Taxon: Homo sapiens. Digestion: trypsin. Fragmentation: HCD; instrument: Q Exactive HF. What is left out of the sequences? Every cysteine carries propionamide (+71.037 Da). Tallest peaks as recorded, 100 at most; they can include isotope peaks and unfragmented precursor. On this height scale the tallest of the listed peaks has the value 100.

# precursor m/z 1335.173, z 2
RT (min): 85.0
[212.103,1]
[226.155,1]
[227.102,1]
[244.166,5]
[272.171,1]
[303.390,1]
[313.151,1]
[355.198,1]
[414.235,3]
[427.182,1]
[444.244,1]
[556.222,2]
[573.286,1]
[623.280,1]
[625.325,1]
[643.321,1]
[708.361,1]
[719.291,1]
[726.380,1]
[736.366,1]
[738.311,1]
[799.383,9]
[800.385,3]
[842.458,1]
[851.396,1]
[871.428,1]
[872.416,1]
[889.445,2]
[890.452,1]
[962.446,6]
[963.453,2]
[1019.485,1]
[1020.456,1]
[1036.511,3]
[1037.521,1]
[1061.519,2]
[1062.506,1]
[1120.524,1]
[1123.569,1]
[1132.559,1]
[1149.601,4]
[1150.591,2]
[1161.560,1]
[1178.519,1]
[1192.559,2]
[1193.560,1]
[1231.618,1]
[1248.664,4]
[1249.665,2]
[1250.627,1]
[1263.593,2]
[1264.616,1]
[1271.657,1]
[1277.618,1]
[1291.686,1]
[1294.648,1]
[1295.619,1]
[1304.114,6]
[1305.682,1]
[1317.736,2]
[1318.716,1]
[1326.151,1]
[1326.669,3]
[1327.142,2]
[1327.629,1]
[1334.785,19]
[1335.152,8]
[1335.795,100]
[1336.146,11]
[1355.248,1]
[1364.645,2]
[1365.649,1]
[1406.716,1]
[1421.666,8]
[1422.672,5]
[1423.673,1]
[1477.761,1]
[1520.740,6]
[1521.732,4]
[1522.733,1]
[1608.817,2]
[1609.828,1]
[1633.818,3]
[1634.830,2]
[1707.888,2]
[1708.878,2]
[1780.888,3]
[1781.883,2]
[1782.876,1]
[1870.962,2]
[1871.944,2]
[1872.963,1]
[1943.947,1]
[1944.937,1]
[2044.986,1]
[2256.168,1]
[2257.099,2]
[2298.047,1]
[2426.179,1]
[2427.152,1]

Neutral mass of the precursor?
2668.331 Da, calculated as (m/z − 1.00728) × 2.

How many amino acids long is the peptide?
24 residues long.

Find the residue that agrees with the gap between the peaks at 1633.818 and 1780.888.
It works out to 147.070, which fits phenylalanine (F) (residue mass 147.068).

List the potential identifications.
* LGKDPNTYFIVGTAMVYPEEAEPK	confident, 99%

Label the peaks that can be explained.
244.17 y2 | 444.24 y4 | 573.29 y5 | 799.38 y7 | 962.45 y8 | 1061.52 y9 | 1192.56 y10 | 1263.59 y11 | 1364.65 y12 | 1421.67 y13 | 1520.74 y14 | 1633.82 y15 | 1780.89 y16 | 1943.95 y17 | 2044.99 y18 | 414.24 b4 | 625.33 b6 | 726.38 b7 | 889.45 b8 | 1036.51 b9 | 1149.60 b10 | 1248.66 b11 | 1305.68 b12 | 1406.72 b13 | 1477.76 b14 | 1608.82 b15 | 1707.89 b16 | 1870.96 b17 | 2426.18 b22 | 226.16 y2-H2O | 355.20 y3-H2O | 708.36 b7-H2O | 871.43 b8-H2O | 872.42 b8-NH3 | 1019.49 b9-NH3 | 1132.56 b10-NH3 | 1326.15 precursor-H2O++ | 1326.67 precursor-NH3++ | 212.10 PN internal | 227.10 PE internal | 313.15 PNT internal | 427.18 PEEA internal | 556.22 PEEAE internal | 623.28 PNTYF internal | 736.37 PNTYFI internal | 800.39 y7 iso1 | 890.45 b8 iso1 | 963.45 y8 iso1 | 1037.52 b9 iso1 | 1193.56 y10 iso1 | 1249.67 b11 iso1 | 1365.65 y12 iso1 | 1422.67 y13 iso1 | 1423.67 y13 iso2 | 1521.73 y14 iso1 | 1522.73 y14 iso2 | 1609.83 b15 iso1 | 1634.83 y15 iso1 | 1708.88 b16 iso1 | 1781.88 y16 iso1 | 1782.88 y16 iso2 | 1944.94 y17 iso1